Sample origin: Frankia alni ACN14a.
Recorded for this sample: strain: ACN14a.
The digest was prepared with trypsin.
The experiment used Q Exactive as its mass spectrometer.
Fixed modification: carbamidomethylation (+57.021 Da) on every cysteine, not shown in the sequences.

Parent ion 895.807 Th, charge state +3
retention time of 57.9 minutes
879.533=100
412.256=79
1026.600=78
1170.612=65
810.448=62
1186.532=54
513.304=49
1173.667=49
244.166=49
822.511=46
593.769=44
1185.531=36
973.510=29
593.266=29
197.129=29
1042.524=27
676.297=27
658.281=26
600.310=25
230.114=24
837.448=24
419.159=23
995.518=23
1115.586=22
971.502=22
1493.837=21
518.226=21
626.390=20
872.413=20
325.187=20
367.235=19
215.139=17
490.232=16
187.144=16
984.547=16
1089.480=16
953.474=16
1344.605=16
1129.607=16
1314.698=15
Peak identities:
- 244.17: y_2+ +PK
- 412.26: y_4+ +PA
- 513.30: y_5+ +T
- 626.39: y_6+ +I
- 822.51: y_8+ +PV
- 879.53: y_9+ +G
- 1026.60: y_10+ +F
- 1173.67: y_11+ +F
- 419.16: b_4+
- 518.23: b_5+ +V
- 676.30: b_7+ +GT
- 872.41: b_9+ +PV
- 1042.52: b_11+ +VA
- 658.28: b_7-H2O+
- 953.47: b_10-H2O+
- 490.23: a_5+
- 187.14: int IT-CO
- 197.13: int PV
- 215.14: int IT
- 367.24: int PVVA
Peptide matches:
* VGM[Oxidation]DVGTPVVAVGENAFFGPVITPAPK | very strong
Modifications: oxidation on M3
Elemental formula: C123H193N29O36S
Bond coverage: 13 of 26
From protein: DSBA-like thioredoxin domain-containing protein (FRAAL1861, Q0RPM0)